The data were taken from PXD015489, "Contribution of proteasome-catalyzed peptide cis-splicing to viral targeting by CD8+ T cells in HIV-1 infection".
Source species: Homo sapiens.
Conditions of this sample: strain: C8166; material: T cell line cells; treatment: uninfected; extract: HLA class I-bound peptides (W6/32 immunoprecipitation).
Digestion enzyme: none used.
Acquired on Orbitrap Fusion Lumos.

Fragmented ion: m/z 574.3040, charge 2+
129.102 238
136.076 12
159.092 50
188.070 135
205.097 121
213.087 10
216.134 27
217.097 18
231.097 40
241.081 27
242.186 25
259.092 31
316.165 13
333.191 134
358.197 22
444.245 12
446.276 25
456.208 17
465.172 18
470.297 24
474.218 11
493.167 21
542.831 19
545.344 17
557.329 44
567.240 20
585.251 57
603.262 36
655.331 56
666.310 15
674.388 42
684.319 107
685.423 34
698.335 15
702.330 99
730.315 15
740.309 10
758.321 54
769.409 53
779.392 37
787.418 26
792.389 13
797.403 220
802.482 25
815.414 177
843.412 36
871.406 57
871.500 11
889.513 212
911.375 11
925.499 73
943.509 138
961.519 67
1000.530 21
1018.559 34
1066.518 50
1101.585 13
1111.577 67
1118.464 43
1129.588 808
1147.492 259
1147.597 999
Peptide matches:
* EESKEVIKW | 99%
Mods: none
Monoisotopic mass: 1146.5921 Da
Precursor error: +1.2 ppm
Explained intensity: 54%
Bonds covered: 8 of 8
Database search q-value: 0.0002
Neutral mass: 1146.593 Da
Order not fixed by the main ion series: none
Matched peaks: 159.09 (imm(W)); 205.10 (y1+); 231.10 (a2+); 241.08 (b2-H2O+); 259.09 (b2+); 316.17 (y2-NH3+); 333.19 (y2+); 444.25 (int SKEV); 446.28 (y3+); 456.21 (b4-H2O+); 470.30 (int KEVI); 474.22 (b4+); 545.34 (y4+); 585.25 (b5-H2O+); 603.26 (b5+); 674.39 (y5+); 684.32 (b6-H2O+); 702.33 (b6+); 787.42 (a7+); 797.40 (b7-H2O+); 802.48 (y6+); 815.41 (b7+); 871.50 (y7-H2O+); 889.51 (y7+); 925.50 (b8-H2O+); 943.51 (b8+); 1018.56 (y8+); 1147.60 (p+)